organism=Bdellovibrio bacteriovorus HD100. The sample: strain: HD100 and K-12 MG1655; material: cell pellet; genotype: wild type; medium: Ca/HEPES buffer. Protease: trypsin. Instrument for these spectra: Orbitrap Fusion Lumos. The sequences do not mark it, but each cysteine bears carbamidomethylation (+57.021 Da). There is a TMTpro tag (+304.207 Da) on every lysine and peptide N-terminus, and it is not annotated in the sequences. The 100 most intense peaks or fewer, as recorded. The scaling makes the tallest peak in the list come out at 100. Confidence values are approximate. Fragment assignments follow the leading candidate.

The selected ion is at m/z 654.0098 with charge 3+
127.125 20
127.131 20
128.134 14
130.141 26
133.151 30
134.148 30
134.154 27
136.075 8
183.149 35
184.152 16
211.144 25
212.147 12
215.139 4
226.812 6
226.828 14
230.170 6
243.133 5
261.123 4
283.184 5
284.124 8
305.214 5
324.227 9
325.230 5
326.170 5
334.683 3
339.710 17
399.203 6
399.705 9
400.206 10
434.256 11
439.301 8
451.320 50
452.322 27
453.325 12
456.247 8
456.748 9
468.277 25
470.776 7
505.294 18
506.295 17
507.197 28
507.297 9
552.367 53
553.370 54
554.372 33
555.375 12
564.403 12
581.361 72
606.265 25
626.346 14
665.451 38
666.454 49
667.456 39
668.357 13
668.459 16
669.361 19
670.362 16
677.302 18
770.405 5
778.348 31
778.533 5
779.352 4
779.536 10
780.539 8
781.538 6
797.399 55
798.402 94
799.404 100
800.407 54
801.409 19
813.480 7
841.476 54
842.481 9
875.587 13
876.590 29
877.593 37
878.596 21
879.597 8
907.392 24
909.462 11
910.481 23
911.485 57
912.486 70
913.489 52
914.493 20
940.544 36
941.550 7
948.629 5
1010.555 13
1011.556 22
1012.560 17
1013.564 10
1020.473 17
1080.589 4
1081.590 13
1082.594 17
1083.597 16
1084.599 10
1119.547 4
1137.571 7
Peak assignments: 581.361 b2, 553.370 a2, 841.476 b4, 940.544 b5, 554.372 a2 iso1, 778.348 y7, 134.148 tag reporter, 133.151 tag reporter, 507.197 y4, 134.154 tag reporter, 130.141 tag reporter, 468.277 b1, 606.265 y5, 907.392 y8, 127.131 tag reporter, 127.125 tag reporter, 677.302 y6, 1020.473 y9, 128.134 tag reporter, 555.375 a2 iso2, 842.481 b4 iso1, 136.075 immonium Y, 813.480 a4, 941.550 b5 iso1, 305.214 cleaved tag, 779.352 y7 iso1, 1119.547 y10
Peptide call: YIPYVIETAVGCDR (confident)
Monoisotopic mass: 1959.0096 Da; Intensity explained: 30%; Backbone bonds with an ion: 9 of 13; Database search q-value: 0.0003; From protein: Glycine--tRNA ligase (glyQS, Q6MNT9); Location: 299-312; Protein's organism: Bdellovibrio bacteriovorus; Observed mass: 1959.008 Da; Order not fixed by the main ion series: P3-Y4, G11-R14